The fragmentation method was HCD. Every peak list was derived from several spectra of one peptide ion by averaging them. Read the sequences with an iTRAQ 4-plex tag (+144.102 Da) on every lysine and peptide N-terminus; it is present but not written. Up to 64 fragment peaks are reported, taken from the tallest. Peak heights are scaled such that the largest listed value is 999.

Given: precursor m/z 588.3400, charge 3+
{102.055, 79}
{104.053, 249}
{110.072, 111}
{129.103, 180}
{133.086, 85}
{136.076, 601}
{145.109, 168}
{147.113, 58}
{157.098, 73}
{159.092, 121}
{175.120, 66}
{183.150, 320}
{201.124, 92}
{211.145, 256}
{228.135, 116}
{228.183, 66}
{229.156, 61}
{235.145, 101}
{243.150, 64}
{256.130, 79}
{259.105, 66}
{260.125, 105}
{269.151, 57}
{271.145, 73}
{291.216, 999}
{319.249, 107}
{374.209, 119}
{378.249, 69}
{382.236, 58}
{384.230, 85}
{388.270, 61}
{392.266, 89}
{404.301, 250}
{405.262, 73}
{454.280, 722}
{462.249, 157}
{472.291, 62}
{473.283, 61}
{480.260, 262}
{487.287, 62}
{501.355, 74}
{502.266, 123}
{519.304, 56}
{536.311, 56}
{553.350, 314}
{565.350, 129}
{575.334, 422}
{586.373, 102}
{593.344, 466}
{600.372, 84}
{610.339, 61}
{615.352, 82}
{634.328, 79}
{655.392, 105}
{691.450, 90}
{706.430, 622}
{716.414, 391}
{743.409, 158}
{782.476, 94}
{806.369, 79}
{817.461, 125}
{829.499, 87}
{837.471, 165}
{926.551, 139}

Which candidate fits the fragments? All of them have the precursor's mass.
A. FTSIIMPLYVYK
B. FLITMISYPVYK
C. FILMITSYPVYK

A, i.e. FTSIIMPLYVYK. Matched b and y ion counts: 10 for A, 4 for B and 4 for C.

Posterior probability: 99%
Interpreted peaks:
291.22,y1+
454.28,y2+
553.35,y3+
716.41,y4+
829.50,y5+
926.55,y6+
480.26,b3+
593.34,b4+
706.43,b5+
837.47,b6+
462.25,b3-H2O+
575.33,b4-H2O+
565.35,a4+
183.15,int. PL-CO
201.12,int. SI
211.15,int. PL
374.21,int. PLY
473.28,int. PLYV
104.05,imm(M)
136.08,imm(Y)
145.11,tag ion